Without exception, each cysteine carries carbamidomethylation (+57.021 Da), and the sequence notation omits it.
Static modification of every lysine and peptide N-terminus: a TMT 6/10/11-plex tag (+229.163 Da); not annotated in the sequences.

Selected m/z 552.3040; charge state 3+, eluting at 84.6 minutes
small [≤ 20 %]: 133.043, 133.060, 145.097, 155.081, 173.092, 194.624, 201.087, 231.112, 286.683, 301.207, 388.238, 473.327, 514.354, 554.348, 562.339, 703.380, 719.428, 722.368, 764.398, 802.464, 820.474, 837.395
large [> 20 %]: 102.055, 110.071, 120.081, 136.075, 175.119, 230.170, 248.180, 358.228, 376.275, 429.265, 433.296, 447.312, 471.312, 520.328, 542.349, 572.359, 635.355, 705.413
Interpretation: QLTFTAEDSGK
ID confidence: confident, 99%
Modified residues: only the fixed ones
Calculated monoisotopic mass: 1653.8979 Da
Mass error: -4.7 ppm
Matched intensity: 54%
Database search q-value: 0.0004
Protein: Translin-associated protein X (Tsnax, Q9QZE7)
Organism: Mus musculus
Peak annotations: y1 = 376.275; y2 = 433.296; y3 = 520.328; y4 = 635.355; y5 = 764.398; b1 = 358.228; b2 = 471.312; b3 = 572.359; b4 = 719.428; b5 = 820.474; b3-H2O = 554.348; b5-H2O = 802.464; internal-TA-CO = 145.097; internal-TA-H2O = 155.081; internal-TA = 173.092; internal-AE = 201.087; imm E = 102.055; imm F = 120.081; intact tag = 230.170

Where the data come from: Material from Mus musculus was analysed. Experimental condition: material: primary lung fibroblasts; tmt channels: control, hypoosmotic, hyperosmotic, low temperature, high temperature (duplicates) mixed in one run. Digestion of the proteins employed trypsin. Spectra were acquired by HCD fragmentation; the instrument was Q Exactive.